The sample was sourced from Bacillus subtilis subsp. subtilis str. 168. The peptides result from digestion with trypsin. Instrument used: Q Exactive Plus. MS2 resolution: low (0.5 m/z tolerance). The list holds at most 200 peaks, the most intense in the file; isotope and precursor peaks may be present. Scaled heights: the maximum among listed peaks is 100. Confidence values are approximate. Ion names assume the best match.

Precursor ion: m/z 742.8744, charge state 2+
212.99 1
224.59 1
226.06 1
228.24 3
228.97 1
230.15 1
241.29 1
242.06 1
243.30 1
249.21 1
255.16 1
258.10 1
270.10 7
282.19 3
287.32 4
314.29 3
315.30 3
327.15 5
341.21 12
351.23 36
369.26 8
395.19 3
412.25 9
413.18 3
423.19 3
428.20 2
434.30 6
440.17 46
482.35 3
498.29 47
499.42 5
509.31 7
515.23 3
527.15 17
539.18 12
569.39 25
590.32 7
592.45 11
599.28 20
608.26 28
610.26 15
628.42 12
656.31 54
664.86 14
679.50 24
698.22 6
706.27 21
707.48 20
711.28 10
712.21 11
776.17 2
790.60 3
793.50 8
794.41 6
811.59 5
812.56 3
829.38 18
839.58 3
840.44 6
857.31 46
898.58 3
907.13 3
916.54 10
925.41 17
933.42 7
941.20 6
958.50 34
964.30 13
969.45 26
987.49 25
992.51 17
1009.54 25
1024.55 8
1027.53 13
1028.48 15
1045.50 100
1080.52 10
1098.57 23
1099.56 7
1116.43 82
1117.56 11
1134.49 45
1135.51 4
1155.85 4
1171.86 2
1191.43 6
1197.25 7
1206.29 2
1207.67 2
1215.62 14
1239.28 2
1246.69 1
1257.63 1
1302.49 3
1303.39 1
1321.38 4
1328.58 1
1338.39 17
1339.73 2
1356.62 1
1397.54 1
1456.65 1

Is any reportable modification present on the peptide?
Yes: oxidation on M14.

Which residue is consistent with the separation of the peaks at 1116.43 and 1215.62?
Peak-to-peak difference 99.19; matches valine (V), residue mass 99.07.

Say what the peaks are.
{"498.29": "y4", "569.39": "y5 +A", "656.31": "y6 +S", "857.31": "y8 +NS", "958.50": "y9 +T", "1045.50": "y10 +S", "1116.43": "y11 +A", "1215.62": "y12 +V", "608.26": "y12(2+)", "664.86": "y13(2+) +I", "270.10": "b3 +GVI", "369.26": "b4 +V", "440.17": "b5 +A", "527.15": "b6 +S", "628.42": "b7 +T", "829.38": "b9 +NS", "916.54": "b10 +S", "987.49": "b11 +A", "1134.49": "b12 +F", "1191.43": "b13 +G", "1338.39": "b14 +M[Oxidation]", "840.44": "y8-NH3", "1028.48": "y10-NH3", "599.28": "y12-H2O(2+)", "509.31": "b6-H2O", "610.26": "b7-H2O", "898.58": "b10-H2O", "969.45": "b11-H2O", "341.21": "a4", "412.25": "a5", "351.23": "y3 or b4-H2O", "1135.51": "b12 13C"}

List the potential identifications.
GVIVASTNSSAFGM[Oxidation]K
Certainty: 99%